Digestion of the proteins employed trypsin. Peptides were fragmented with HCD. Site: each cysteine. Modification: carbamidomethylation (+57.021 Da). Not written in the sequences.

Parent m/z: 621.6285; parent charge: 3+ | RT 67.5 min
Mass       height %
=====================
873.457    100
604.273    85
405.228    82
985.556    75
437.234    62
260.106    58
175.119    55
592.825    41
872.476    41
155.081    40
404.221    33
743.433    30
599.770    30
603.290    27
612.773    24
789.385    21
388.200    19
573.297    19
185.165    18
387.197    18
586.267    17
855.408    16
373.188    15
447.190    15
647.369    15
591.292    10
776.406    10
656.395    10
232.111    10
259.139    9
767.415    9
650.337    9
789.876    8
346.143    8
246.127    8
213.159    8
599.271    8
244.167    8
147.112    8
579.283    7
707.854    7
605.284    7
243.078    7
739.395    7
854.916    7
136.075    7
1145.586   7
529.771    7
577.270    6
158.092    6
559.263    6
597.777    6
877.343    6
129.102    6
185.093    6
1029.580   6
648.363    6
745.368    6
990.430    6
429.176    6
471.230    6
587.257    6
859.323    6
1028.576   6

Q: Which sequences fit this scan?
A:
1. GPMYDDPTLPEGWTRK (prob. 0.99)

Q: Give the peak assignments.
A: {"y1-H2O": 129.10, "imm(Y)": 136.08, "y1": 147.11, "b2": 155.08, "y7++": 437.23, "y10++": 592.83, "y5": 647.37, "y11++": 650.34, "y12++": 707.85, "y6": 776.41, "y13++": 789.39, "y14++": 854.92, "b8-H2O": 859.32, "y7": 873.46, "b8": 877.34, "b9": 990.43}